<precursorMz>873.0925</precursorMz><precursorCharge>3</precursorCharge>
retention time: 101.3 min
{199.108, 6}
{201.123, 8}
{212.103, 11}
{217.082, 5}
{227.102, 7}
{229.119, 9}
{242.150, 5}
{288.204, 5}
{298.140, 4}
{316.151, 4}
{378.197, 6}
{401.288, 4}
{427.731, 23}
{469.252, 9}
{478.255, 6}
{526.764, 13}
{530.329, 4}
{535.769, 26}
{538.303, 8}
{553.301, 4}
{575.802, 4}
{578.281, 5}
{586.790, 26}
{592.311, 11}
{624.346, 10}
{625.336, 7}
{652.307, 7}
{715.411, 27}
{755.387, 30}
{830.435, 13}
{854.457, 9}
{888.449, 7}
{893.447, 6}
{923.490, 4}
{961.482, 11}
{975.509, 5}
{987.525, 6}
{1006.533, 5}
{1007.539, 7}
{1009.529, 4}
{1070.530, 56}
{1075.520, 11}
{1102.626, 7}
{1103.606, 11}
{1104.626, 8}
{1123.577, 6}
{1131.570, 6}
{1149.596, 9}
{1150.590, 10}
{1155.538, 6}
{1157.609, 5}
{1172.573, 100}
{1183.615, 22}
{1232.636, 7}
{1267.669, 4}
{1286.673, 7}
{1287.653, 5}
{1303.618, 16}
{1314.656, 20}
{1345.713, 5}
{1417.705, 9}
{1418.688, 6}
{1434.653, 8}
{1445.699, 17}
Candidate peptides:
1) RPEVAAMVTDLMMPNMDGQELLR [0.99]
Modified residues: none
Precursor mass error: +0.9 ppm
Share of listed intensity explained: 78%
Protein's organism: Myxococcus xanthus
Observed mass: 2616.256 Da
Matched peaks:
199.11 internal PE-CO
201.12 internal VT
212.10 internal PN
217.08 internal TD
227.10 internal PE
229.12 internal EV
242.15 internal VAA
288.20 y2
298.14 internal VTD-H2O
316.15 internal VTD
378.20 b7²⁺
401.29 y3
427.73 b8²⁺
469.25 b9-H2O²⁺
478.26 b9²⁺
526.76 b10-H2O²⁺
530.33 y4
535.77 b10²⁺
578.28 y10-NH3²⁺
586.79 y10²⁺
592.31 b11²⁺
624.35 b6
652.31 y11²⁺
715.41 y6
755.39 b7
830.44 y7
854.46 b8
961.48 y8
1070.53 b10
1075.52 y9
1155.54 y10-NH3
1172.57 y10
1183.62 b11
1303.62 y11
1314.66 b12
1417.71 a13
1434.65 y12
1445.70 b13

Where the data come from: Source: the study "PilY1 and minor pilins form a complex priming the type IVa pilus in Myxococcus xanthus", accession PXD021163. This sample is of Myxococcus xanthus DK 1622 origin. The sample: strain: DK1622 derivative. Cleaved with trypsin. Analysis was carried out on Q Exactive.